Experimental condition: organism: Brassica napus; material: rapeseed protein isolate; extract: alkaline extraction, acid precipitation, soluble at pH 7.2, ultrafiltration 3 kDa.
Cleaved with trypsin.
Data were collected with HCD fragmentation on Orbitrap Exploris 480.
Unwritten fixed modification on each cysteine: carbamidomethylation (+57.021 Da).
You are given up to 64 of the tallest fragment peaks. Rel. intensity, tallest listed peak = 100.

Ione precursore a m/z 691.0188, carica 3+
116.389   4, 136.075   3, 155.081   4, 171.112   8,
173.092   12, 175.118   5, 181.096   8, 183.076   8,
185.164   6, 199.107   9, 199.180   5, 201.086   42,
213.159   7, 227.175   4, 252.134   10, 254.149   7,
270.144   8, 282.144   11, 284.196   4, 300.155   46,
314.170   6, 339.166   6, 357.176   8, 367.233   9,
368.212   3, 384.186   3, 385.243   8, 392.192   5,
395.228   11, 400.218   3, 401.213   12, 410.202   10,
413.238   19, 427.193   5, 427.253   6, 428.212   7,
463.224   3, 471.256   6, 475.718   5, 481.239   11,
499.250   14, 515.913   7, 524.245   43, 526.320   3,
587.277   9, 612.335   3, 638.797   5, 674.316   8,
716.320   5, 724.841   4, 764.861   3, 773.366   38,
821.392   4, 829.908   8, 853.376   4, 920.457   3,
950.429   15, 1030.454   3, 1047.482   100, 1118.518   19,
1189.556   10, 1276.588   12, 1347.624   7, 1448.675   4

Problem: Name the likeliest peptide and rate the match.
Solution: EAVILPTASAAPPHEGEPER, 0.99

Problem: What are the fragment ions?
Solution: 171.112 (int. AV); 173.092 (a2); 175.118 (y1); 181.096 (int. PT-18); 183.076 (b2-18); 185.164 (int. VI-28); 199.107 (int. PT); 199.180 (int. IL-28); 201.086 (b2); 213.159 (int. VI); 227.175 (int. IL); 252.134 (int. PTA-18); 270.144 (int. PTA); 282.144 (b3-18); 284.196 (int. AVI); 300.155 (b3); 357.176 (int. PTAS); 384.186 (y3-17); 385.243 (a4); 395.228 (b4-18); 401.213 (y3); 413.238 (b4); 427.193 (y7(2+)); 428.212 (int. PTASA); 475.718 (y8(2+)); 499.250 (int. PTASAA); 524.245 (y9(2+)); 526.320 (b5); 587.277 (y5); 638.797 (y12(2+)); 674.316 (y13(2+)); 716.320 (y6); 724.841 (y14(2+)); 773.366 (y15(2+)); 821.392 (y16-17(2+)); 829.908 (y16(2+)); 853.376 (y7); 950.429 (y8); 1030.454 (y9-17); 1047.482 (y9); 1118.518 (y10); 1189.556 (y11); 1276.588 (y12); 1347.624 (y13); 1448.675 (y14)

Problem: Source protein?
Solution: Cupin type-1 domain-containing protein (HID58_026187, A0ABQ8CN70, Brassica napus), residues 439 to 458; it is shared, with other genes numbering 1.

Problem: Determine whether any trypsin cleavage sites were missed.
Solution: There are none.

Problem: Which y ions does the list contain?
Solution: y1, y3, y5, y6, y7, y8, y9, y10, y11, y12, y13, y14, y15 and y16.